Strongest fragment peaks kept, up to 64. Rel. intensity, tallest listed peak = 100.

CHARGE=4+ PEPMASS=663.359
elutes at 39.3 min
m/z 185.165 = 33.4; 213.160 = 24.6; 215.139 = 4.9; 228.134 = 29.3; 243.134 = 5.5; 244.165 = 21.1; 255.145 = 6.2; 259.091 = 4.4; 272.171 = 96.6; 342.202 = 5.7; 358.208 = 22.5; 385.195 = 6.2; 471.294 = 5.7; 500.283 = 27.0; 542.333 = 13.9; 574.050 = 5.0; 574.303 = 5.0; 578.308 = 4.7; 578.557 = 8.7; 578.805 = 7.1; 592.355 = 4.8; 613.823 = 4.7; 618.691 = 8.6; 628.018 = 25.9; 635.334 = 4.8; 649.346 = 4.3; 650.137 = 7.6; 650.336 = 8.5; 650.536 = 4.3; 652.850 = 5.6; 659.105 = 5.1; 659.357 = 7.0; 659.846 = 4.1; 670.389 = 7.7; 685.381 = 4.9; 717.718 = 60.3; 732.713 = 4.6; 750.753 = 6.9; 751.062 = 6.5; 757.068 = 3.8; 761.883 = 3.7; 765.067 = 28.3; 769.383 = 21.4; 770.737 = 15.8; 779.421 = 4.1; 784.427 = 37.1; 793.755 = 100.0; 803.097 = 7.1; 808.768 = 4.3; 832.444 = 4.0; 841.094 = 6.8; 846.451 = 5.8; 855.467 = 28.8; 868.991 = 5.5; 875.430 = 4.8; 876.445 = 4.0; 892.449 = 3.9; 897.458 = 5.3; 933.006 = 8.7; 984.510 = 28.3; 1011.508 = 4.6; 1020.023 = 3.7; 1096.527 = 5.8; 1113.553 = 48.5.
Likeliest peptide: INIPPQRGPRPIREAGEPGDVEPR 90%
Mods: none; Formula: C114H188N38O35; Calculated monoisotopic mass: 2649.4099 Da; Bond coverage: 6 of 23; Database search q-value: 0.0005; Neutral mass: 2649.407 Da; Stretches of unproven order: P4-E17, P18-D20, V21-E22, P23-R24
Peak labels:
- b2, 228.134
- y2-NH3, 255.145
- y2, 272.171
- y7++, 385.195
- y4, 500.283
- y21++++, 578.308
- y21++++ iso1, 578.557
- y21++++ iso2, 578.805
- b17+++, 628.018
- p-NH3++++, 659.105
- p-NH3++++ iso1, 659.357
- b20+++, 717.718
- y7, 769.383
- y21+++, 770.737
- b22+++, 793.755
- y23+++, 846.451
- b17-NH3++, 933.006

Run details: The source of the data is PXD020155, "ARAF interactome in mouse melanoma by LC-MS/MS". This sample is of Mus musculus origin. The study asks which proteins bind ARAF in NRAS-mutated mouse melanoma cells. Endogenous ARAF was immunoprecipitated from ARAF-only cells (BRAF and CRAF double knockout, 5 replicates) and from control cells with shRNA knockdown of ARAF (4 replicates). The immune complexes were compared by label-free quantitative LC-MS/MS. Conditions of this sample: strain: NRAS-mutated mouse melanoma cells; material: cultured melanoma cells; medium: HAM F-12 with 10% fetal bovine serum; extract: anti-ARAF immunoprecipitation, on-bead tryptic digest. The peptides come from proteins digested with trypsin. Acquisition details: instrument Q Exactive HF-X, fragmentation HCD.